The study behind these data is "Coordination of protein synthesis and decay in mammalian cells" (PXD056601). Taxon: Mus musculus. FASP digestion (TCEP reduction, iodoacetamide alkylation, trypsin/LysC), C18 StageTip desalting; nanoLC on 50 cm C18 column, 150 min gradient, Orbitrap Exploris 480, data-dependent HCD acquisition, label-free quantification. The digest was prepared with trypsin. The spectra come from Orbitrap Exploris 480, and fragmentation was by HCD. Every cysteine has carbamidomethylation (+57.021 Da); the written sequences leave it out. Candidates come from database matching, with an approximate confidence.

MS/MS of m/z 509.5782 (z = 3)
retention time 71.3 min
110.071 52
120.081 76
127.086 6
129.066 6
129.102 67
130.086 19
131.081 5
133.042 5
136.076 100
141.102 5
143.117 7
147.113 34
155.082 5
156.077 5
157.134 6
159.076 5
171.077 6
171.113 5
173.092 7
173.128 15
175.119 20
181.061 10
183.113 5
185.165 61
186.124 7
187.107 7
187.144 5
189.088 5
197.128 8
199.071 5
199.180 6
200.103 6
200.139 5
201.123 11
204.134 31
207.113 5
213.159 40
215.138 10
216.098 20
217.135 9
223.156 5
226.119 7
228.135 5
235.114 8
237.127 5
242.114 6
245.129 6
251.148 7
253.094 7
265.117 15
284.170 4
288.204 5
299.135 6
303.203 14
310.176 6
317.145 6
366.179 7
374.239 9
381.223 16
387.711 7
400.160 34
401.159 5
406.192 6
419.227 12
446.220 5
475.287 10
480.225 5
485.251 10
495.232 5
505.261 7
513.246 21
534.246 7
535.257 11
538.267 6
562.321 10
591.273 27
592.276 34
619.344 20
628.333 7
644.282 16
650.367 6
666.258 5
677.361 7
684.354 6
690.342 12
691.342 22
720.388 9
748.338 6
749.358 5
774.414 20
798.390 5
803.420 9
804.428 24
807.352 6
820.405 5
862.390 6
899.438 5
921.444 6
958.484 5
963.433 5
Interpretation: FDHIMYTGSTAVGK (good)
Modifications: none
Formula: C68H103N17O21S
Explained intensity: 46%
Bond coverage: 12 of 13
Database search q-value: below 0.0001
Neutral mass: 1525.713 Da
Residues whose order the peaks leave open: D2-H3
Fragment ions:
| m/z | ion |
|---|---|
| 136.08 | imm. Y |
| 120.08 | imm. F |
| 129.10 | y1-H2O+ |
| 110.07 | imm. H |
| 400.16 | b3+ |
| 147.11 | y1+ |
| 204.13 | y2+ |
| 513.25 | b4+ |
| 619.34 | y7+ |
| 130.09 | y1-NH3+ |
| 644.28 | b5+ |
| 303.20 | y3+ |
| 690.34 | y13++ |
| 485.25 | a4+ |
| 475.29 | y5+ |
| 562.32 | y6+ |
| 374.24 | y4+ |
| 720.39 | y8+ |
| 186.12 | y2-H2O+ |
| 187.11 | y2-NH3+ |
| 366.18 | int(DHI) |
| 317.15 | int(GSTA) |
| 310.18 | y7++ |
| 807.35 | b6+ |
| 495.23 | b4-H2O+ |
| 228.14 | int(AVG) |